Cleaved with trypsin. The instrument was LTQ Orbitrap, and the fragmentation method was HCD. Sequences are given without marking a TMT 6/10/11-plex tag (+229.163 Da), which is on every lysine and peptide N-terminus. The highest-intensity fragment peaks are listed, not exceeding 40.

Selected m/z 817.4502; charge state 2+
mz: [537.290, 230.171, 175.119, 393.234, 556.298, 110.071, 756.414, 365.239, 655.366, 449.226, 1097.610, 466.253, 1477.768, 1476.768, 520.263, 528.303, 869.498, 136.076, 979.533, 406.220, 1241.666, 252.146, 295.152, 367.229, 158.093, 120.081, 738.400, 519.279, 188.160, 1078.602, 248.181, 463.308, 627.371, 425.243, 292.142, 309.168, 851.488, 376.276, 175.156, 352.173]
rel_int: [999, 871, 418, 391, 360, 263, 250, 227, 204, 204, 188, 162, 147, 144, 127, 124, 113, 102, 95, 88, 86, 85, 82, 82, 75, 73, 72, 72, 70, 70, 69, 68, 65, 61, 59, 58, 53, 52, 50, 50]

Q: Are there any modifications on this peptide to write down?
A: No.

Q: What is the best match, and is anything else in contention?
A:
1. YYVTIIDAPGHR (prob. 99%)

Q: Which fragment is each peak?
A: 110.071 is H immonium, 136.076 is Y immonium, 158.093 is y_1-NH3, 175.119 is y_1, 230.171 is whole tag, 292.142 is int(PGH), 295.152 is y_2-NH3, 352.173 is y_3-NH3, 365.239 is a_1, 393.234 is b_1, 449.226 is y_4-NH3, 466.253 is y_4, 520.263 is y_5-NH3, 528.303 is a_2, 537.290 is y_5, 556.298 is b_2, 627.371 is a_3, 655.366 is b_3, 738.400 is b_4-H2O, 756.414 is b_4, 851.488 is b_5-H2O, 869.498 is b_5, 979.533 is y_9, 1078.602 is y_10, 1097.610 is b_7, 1241.666 is y_11

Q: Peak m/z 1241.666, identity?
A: m/z 1241.666: y_11, the last 11 residues (YVTIIDAPGHR), charge 1+.

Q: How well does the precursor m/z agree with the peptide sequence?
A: We calculate m/z 817.4486, so the error is +1.9 ppm.

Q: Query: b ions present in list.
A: b1, b2, b3, b4, b5 and b7.

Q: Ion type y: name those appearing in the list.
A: y1, y4, y5, y9, y10 and y11.